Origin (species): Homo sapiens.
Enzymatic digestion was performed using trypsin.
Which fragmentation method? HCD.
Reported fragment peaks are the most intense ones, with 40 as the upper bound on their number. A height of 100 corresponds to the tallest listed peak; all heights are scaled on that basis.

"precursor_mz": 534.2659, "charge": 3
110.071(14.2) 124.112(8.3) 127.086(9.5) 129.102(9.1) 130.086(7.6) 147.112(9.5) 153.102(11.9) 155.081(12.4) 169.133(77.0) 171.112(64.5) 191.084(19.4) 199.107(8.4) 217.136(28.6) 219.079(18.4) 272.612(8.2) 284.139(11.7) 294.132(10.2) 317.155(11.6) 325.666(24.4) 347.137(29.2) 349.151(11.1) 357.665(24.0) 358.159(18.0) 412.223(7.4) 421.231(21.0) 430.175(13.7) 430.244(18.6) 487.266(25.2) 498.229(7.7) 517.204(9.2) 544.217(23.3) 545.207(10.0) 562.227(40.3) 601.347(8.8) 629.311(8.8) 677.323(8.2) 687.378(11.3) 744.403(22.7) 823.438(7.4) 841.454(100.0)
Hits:
  M[+15.9949]AQTNPTPGSLGPWK, probability 0.99
Monoisotopic mass: 1599.7715 Da
Mass error: +2.7 ppm
Backbone bonds with an ion: 9 of 14
Protein match: Beta-crystallin A3 (CRYBA1, P05813)
Order not shown by the fragments: M1-A2, T4-N5, P6-T7, S10-L11, P13-W14
Matched peaks:
129.102  y_1-H2O
130.086  y_1-NH3
147.112  y_1
155.081  b_2-CH4SO
171.112  int(LG)
191.084  a_2
199.107  int(PT)
219.079  b_2
284.139  int(PW)
347.137  b_3
412.223  y_8-H2O(2+)
421.231  y_8(2+)
430.175  b_4-H2O
430.244  y_3
487.266  y_4
498.229  b_5-CH4SO
544.217  b_5-H2O
562.227  b_5
687.378  y_6
744.403  y_7
823.438  y_8-H2O
841.454  y_8